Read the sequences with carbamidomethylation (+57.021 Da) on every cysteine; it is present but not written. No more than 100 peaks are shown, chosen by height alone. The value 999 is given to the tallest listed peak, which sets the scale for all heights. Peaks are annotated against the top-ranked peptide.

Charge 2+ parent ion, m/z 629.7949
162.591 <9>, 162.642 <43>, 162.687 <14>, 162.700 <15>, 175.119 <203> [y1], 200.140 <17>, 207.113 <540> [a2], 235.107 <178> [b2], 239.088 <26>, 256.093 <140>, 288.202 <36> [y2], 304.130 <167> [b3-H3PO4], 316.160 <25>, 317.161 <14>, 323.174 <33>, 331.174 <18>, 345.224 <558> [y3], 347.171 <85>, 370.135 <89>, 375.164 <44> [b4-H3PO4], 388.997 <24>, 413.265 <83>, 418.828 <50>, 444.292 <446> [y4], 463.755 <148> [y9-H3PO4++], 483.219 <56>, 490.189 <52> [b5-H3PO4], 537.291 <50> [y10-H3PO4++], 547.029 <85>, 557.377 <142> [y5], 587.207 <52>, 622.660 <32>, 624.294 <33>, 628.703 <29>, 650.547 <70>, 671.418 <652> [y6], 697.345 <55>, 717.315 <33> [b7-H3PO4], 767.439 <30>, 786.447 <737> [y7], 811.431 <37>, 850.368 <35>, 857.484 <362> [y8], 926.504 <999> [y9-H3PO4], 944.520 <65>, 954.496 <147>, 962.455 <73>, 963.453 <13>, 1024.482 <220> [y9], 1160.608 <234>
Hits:
1. SFS[+79.9663]ADNLVGIR - 99%
Modifications: phosphorylation on S3 | Molecular formula: C51H84N15O20P | Calculated mass: 1257.5755 Da | Matched intensity: 76% | Backbone bonds with an ion: 9 of 10 | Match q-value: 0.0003 | Protein: Cyclin-Y-like protein 1 (LOC113108774, A0A6P6Q6U3) | Precursor neutral mass: 1257.575 Da | Order not fixed by the main ion series: S1-F2

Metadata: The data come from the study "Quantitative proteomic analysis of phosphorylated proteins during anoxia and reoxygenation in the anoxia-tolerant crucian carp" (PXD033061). Sample: Carassius carassius. Sample conditions: material: brain; extract: phosphopeptides (TiO2 enrichment). The digesting enzyme was trypsin. The experiment used Q Exactive as its mass spectrometer.